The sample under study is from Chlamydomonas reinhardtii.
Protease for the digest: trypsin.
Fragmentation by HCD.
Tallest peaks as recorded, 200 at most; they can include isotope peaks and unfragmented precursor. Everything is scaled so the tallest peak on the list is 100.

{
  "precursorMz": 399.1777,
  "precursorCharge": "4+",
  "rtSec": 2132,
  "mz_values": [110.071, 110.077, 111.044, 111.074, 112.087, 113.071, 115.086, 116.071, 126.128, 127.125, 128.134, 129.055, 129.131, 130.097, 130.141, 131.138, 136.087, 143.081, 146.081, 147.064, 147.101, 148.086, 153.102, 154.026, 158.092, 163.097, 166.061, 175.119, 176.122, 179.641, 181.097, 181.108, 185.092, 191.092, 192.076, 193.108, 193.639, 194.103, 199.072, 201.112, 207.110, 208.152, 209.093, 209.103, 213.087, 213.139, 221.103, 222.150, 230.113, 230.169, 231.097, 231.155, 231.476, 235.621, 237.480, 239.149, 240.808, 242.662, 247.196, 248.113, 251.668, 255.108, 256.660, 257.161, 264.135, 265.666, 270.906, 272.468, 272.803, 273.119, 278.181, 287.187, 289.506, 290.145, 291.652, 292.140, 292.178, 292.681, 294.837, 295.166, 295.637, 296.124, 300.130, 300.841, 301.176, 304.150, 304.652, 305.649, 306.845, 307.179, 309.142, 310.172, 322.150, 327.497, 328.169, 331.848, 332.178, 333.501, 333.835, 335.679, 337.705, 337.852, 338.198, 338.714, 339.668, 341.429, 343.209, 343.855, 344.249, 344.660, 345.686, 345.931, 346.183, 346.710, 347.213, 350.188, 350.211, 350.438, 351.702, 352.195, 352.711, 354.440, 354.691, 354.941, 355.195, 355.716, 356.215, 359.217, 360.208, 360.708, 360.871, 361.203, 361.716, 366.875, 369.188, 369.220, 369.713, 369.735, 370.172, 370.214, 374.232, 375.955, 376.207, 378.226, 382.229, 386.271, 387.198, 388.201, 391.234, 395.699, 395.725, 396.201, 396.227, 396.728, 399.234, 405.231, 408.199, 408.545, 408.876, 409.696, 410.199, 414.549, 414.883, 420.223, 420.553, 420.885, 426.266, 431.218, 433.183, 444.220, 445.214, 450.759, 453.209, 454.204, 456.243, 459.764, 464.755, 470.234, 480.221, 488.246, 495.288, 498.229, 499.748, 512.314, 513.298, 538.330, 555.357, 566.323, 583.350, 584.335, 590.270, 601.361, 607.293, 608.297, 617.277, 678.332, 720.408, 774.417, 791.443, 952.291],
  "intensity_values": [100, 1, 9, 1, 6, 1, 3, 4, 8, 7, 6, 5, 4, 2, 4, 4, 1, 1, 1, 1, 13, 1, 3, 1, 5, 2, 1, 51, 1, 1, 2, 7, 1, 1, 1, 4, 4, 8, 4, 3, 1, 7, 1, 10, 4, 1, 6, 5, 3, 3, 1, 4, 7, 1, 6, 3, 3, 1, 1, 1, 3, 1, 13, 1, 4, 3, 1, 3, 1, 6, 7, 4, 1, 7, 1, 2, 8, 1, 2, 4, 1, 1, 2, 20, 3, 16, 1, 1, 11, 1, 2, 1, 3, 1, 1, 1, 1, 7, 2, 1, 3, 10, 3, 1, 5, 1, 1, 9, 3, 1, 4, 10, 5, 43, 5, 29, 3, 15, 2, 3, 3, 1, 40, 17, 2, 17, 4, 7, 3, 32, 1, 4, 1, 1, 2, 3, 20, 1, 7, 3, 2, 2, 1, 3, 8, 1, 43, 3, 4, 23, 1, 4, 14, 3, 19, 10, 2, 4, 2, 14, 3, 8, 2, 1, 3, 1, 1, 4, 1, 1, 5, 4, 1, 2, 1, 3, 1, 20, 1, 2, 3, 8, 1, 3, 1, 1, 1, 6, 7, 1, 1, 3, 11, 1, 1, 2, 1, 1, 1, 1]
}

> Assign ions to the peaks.
| m/z | ion |
|---|---|
| 175.119 | y(1) |
| 290.145 | y(2) |
| 387.198 | y(3) |
| 194.103 | y(3)(2+) |
| 386.271 | b(1) |
| 193.639 | b(1)(2+) |
| 222.150 | b(2)(2+) |
| 305.649 | b(3)(2+) |
| 409.696 | b(5)(2+) |
| 445.214 | b(6)(2+) |
| 158.092 | y(1)-NH3 |
| 273.119 | y(2)-NH3 |
| 369.188 | y(3)-H2O |
| 370.172 | y(3)-NH3 |
| 470.234 | y(4)-H3PO4 |
| 235.621 | y(4)-H3PO4(2+) |
| 607.293 | y(5)-H3PO4 |
| 304.150 | y(5)-H3PO4(2+) |
| 678.332 | y(6)-H3PO4 |
| 339.668 | y(6)-H3PO4(2+) |
| 408.199 | y(7)-H3PO4(2+) |
| 426.266 | b(2)-NH3 |
| 512.314 | b(3)-H3PO4 |
| 256.660 | b(3)-H3PO4(2+) |
| 583.350 | b(4)-H3PO4 |
| 292.178 | b(4)-H3PO4(2+) |
| 720.408 | b(5)-H3PO4 |
| 360.708 | b(5)-H3PO4(2+) |
| 791.443 | b(6)-H3PO4 |
| 396.227 | b(6)-H3PO4(2+) |
| 464.755 | b(7)-H3PO4(2+) |
| 181.108 | AH-CO internal |
| 185.092 | PD-CO internal |
| 209.103 | AH internal |
| 213.087 | PD internal |
| 110.071 | Imm-H |
| 112.087 | Imm-R-NH3 |
| 230.169 | tag ion |
| 126.128 | reporter |
| 127.125 | reporter |
| 128.134 | reporter |
| 129.131 | reporter |
| 130.141 | reporter |
| 131.138 | reporter |
| 111.074 | Imm-H M+1 |
| 176.122 | y(1) M+1 |
| 257.161 | b(3)-H3PO4(2+) M+1 |
| 292.681 | b(4)-H3PO4(2+) M+1 |
| 304.652 | y(5)-H3PO4(2+) M+1 |
| 388.201 | y(3) M+1 |
| 396.728 | b(6)-H3PO4(2+) M+1 |
| 410.199 | b(5)(2+) M+1 |
| 608.297 | y(5)-H3PO4 M+1 |

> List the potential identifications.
{"(tmt)-RGS(ph)AHAHT(ph)PDR": "99%"}

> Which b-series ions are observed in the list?
b1, b2, b3, b5 and b6.